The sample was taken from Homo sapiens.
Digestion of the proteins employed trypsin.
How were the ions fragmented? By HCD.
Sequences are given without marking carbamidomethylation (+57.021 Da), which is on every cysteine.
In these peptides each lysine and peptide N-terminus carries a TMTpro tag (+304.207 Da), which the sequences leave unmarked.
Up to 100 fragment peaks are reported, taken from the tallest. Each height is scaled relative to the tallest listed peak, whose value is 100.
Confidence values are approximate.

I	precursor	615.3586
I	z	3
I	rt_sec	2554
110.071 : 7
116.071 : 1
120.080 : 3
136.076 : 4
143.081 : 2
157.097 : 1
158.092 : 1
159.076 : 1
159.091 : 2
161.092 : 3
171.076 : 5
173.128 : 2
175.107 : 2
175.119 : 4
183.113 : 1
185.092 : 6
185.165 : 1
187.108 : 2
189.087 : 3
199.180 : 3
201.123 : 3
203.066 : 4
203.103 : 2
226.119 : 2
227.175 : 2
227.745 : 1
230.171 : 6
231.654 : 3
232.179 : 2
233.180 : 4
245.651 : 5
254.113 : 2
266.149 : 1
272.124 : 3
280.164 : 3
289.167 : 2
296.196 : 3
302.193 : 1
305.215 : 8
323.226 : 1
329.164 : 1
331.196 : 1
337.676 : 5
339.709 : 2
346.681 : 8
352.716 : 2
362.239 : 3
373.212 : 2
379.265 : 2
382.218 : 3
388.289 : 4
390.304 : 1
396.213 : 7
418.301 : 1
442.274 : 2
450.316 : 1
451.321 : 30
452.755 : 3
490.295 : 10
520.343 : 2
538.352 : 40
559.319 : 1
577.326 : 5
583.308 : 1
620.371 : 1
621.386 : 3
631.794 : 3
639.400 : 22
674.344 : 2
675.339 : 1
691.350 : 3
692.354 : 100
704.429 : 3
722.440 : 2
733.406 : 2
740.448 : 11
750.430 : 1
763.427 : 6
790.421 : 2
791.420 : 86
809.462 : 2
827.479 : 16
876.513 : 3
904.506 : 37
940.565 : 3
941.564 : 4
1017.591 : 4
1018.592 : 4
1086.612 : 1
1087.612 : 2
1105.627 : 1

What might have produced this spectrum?
GQSDVLLSTTSK, high, 99%

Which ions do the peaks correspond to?
161.09,internal ST-CO
171.08,internal ST-H2O
173.13,internal LS-CO
175.11,internal TT-CO
183.11,internal LS-H2O
185.09,internal TT-H2O
189.09,internal ST
199.18,internal LL-CO
201.12,internal LS
203.07,internal SD
203.10,internal TT
227.18,internal LL
305.22,cleaved tag
362.24,b1+
451.32,y1+
490.30,b2+
520.34,y2-H2O+
538.35,y2+
559.32,b3-H2O+
577.33,b3+
621.39,y3-H2O+
639.40,y3+
674.34,b4-H2O+
692.35,b4+
722.44,y4-H2O+
733.41,y11-NH3++
740.45,y4+
763.43,a5+
791.42,b5+
809.46,y5-H2O+
827.48,y5+
876.51,a6+
904.51,b6+
940.57,y6+
1017.59,b7+
1018.59,b7+ isotope
1086.61,b8-H2O+
1087.61,b8-H2O+ isotope

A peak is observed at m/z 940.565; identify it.
m/z 940.565 is labelled y6+, which refers to the last 6 residues (LSTTSK), charge 1+.

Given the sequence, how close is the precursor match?
Expected m/z 615.3589; deviation -0.4 ppm.